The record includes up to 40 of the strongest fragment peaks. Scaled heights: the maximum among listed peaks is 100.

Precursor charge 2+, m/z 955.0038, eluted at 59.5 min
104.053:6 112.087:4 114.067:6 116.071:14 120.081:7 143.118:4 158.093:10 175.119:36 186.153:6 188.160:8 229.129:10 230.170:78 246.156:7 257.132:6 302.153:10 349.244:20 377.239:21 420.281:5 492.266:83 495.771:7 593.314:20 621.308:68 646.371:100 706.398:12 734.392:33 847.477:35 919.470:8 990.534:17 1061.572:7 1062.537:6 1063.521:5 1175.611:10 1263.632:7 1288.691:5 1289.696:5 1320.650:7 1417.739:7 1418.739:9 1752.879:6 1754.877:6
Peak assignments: 175.119 [y1], 246.156 [y2], 646.371 [y6], 919.470 [y9], 1175.611 [y11], 1288.691 [y12], 1417.739 [y13], 377.239 [b1], 492.266 [b2], 621.308 [b3], 734.392 [b4], 847.477 [b5], 990.534 [b6], 1061.572 [b7], 1263.632 [b9], 1320.650 [b10], 158.093 [y1-17], 229.129 [y2-17], 349.244 [a1], 593.314 [a3], 706.398 [a4], 302.153 [internal GIM], 104.053 [imm M], 112.087 [imm R-17], 120.081 [imm F], 230.170 [tag ion], 1289.696 [y12 isotope], 1418.739 [y13 isotope]
Likeliest peptide: (+229.16)-FDEILE(+14.02)ASDGIMVAR
Posterior probability: 0.90
Modified residues: a TMT 6/10/11-plex tag on the N-terminus and methylation on E6
Chemical formula: C81[13C]4H138N19[15N]O27S
Theoretical neutral mass: 1907.9866 Da
Error: +3.4 ppm
Intensity explained: 89%
Cleavages seen: 11 of 14
From protein: Pyruvate kinase PKM (Pkm, P52480)
Position in protein: 280-294
Organism: Mus musculus
Order not shown by the fragments: S8-D9, I11-V13

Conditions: The sample originates from Mus musculus. Sample details: strain: C57BL/6 background; material: tibialis anterior muscle; health: mixed: healthy and Duchenne muscular dystrophy models; multiplexed genotypes: wild type, mdx, mdx52 (3 mice each); fraction: IEF fraction 13. Enzymatic digestion was performed using trypsin. Instrument and fragmentation method: Q Exactive, HCD.